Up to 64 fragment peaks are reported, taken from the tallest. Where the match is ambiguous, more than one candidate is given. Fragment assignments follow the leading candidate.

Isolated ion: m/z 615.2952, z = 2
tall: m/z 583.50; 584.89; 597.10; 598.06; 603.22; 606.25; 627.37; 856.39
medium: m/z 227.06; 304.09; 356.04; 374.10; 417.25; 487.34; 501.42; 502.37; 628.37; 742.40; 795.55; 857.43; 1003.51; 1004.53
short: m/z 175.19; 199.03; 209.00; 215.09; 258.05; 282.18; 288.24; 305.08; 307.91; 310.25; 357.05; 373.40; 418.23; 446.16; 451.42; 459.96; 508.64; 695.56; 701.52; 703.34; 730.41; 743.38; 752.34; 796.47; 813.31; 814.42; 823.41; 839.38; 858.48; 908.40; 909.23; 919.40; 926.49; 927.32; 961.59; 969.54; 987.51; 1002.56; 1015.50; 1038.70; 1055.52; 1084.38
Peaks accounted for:
| m/z | ion |
|---|---|
| 175.19 | y_1 +R |
| 304.09 | y_2 +E |
| 417.25 | y_3 +L |
| 627.37 | y_5 +PL |
| 742.40 | y_6 +D |
| 856.39 | y_7 +N |
| 1003.51 | y_8 +M[Oxidation] |
| 502.37 | y_8++ |
| 227.06 | b_2 +[Delta:H(2)C(2)]-EA |
| 374.10 | b_3 +M[Oxidation] |
| 603.22 | b_5 +ND |
| 813.31 | b_7 +PL |
| 926.49 | b_8 +L |
| 1055.52 | b_9 +E |
| 839.38 | y_7-NH3 |
| 209.00 | b_2-H2O |
| 356.04 | b_3-H2O |
| 908.40 | b_8-H2O |
| 199.03 | a_2 |
| 606.25 | precursor-H2O++ |
| 418.23 | y_3 13C |
| 628.37 | y_5 13C |
| 743.38 | y_6 13C |
| 857.43 | y_7 13C |
| 927.32 | b_8 13C |
| 1004.53 | y_8 13C |
Rank 1: [Delta:H(2)C(2)]-EAM[Oxidation]NDPLLER 0.85
Modifications: an acetaldehyde adduct on the N-terminus and oxidation on M3
Matched intensity: 61%
Bonds covered: 7 of 9
Source protein: ATP-dependent RNA helicase DHX15 (DHX15, O43143)

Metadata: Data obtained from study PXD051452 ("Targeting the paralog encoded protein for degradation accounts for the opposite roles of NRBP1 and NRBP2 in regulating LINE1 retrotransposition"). Sample organism: Homo sapiens. Sample details: strain: MCF-7; material: cells; extract: immunoprecipitate, in-gel trypsin digest. For digestion, trypsin was used. Low-resolution MS/MS; allow 0.5 m/z on fragment masses.